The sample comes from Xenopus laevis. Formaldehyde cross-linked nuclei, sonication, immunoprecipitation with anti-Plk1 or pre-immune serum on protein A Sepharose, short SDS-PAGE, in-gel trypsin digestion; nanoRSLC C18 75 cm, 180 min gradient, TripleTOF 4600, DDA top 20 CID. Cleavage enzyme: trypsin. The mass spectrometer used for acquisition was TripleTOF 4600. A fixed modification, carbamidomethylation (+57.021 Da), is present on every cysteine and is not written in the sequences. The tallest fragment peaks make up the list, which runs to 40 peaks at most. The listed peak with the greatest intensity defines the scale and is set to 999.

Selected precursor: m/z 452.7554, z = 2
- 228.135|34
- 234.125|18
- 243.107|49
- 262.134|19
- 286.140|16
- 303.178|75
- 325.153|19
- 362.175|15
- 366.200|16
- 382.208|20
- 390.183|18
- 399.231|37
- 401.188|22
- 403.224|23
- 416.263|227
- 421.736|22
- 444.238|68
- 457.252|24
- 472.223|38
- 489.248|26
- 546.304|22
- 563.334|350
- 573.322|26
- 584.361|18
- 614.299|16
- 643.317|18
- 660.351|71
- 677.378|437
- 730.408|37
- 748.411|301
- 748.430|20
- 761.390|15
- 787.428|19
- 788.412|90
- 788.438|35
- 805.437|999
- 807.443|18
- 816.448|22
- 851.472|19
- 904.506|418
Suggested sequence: VGANFLQR
Match probability: 99%
PTMs: none | Precursor mass error: +4.0 ppm | Explained intensity: 87% | Bonds covered: 6 of 7 | Measured neutral mass: 903.496 Da
What each peak is: 805.44 [y7]; 677.38 [y5]; 904.51 [prec]; 563.33 [y4]; 748.41 [y6]; 416.26 [y3]; 788.41 [y7-NH3]; 303.18 [y2]; 660.35 [y5-NH3]; 444.24 [prec-NH3^2]; 472.22 [b5-NH3]; 399.23 [y3-NH3]; 228.14 [b3]; 489.25 [b5]; 403.22 [y7^2]; 546.30 [y4-NH3]; 325.15 [b4-NH3]; 366.20 [y6-NH3^2]